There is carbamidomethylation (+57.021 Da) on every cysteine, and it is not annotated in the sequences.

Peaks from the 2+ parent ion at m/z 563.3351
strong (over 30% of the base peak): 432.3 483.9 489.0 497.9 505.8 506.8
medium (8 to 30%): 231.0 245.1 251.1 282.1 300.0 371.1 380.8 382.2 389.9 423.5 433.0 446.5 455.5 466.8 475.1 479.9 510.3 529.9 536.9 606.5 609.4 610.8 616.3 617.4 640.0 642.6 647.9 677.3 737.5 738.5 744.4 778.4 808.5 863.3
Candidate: DTTAKVKHLI (confident)
Chemical formula: C50H88N14O15
Monoisotopic mass: 1124.6554 Da
Precursor error: +0.3 ppm
Share of listed intensity explained: 43%
Organism: Schizosaccharomyces pombe
Residues the ladder does not order: none
Ion assignments: 245.1 is y2+, 300.0 is b3-H2O+, 371.1 is b4-H2O+, 382.2 is y3+, 455.5 is y8++, 497.9 is b9++, 505.8 is y9++, 510.3 is y4+, 609.4 is y5+, 616.3 is b6+, 617.4 is b6+ iso1, 737.5 is y6+, 738.5 is y6+ iso1, 744.4 is b7+, 808.5 is y7+

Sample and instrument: organism=Schizosaccharomyces pombe OY26. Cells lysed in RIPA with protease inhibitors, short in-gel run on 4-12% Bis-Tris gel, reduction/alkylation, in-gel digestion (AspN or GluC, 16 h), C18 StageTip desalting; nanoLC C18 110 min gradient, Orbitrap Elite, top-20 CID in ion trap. Digestion: Asp-N. MS2 spectra: CID, acquired on LTQ Orbitrap Elite. Expect fragment mass errors of up to 0.5 m/z.